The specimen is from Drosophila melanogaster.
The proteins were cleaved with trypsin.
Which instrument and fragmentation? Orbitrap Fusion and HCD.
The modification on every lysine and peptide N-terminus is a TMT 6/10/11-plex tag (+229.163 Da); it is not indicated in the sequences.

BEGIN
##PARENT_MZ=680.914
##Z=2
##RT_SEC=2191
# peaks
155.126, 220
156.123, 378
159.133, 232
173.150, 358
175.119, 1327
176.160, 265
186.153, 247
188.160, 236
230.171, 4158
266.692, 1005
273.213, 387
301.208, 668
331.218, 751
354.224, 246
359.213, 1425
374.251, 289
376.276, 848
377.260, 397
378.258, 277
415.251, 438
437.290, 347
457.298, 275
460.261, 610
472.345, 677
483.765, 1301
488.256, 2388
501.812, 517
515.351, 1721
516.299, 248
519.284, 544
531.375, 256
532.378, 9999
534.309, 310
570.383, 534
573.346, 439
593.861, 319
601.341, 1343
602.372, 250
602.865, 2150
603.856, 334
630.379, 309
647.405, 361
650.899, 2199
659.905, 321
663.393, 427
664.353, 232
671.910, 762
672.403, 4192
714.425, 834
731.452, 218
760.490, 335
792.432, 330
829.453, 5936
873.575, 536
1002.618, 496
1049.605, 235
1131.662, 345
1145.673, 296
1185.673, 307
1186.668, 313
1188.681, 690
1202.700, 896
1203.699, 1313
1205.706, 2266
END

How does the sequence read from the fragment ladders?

Precursor record: m/z 680.914 | charge 2+ | neutral mass 1359.813 Da.

The y ions, taken from the C-terminus, build up from water plus a proton (19.018):
y1 175.119: +156.101 = R
y2 532.378: +357.259 = K(+229.16)
y3 647.405: +115.027 = D
y4 760.490: +113.085 = L/I
y5 873.575: +113.085 = L/I
y6 1002.618: +129.043 = E
Intact peptide (MH+) less the final y ion: 358.20 = E with the terminal +229.16

b series, read from the N-terminus, starting from a proton (1.007):
b1 359.213: +358.206 = E with the terminal +229.16
b2 488.256: +129.043 = E
b3 601.341: +113.085 = L/I
b4 714.425: +113.084 = L/I
b5 829.453: +115.028 = D
Last b -> MH+ - H2O (whole peptide): 513.36 = perhaps K(+229.16) + R (order unknown)

The match is the peptide EEILDKR. Its calculated mass is 1359.813 Da. The ladders do not distinguish L from I.

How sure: almost certain, 99%
What each peak is: 175.119 y1; 230.171 intact tag; 331.218 a1; 359.213 b1; 437.290 y5++; 460.261 a2; 488.256 b2; 501.812 y6++; 515.351 y2-NH3; 532.378 y2; 573.346 a3; 593.861 b6++; 601.341 b3; 630.379 y3-NH3; 647.405 y3; 671.910 parent-H2O++; 672.403 parent-NH3++; 714.425 b4; 760.490 y4; 829.453 b5; 873.575 y5; 1002.618 y6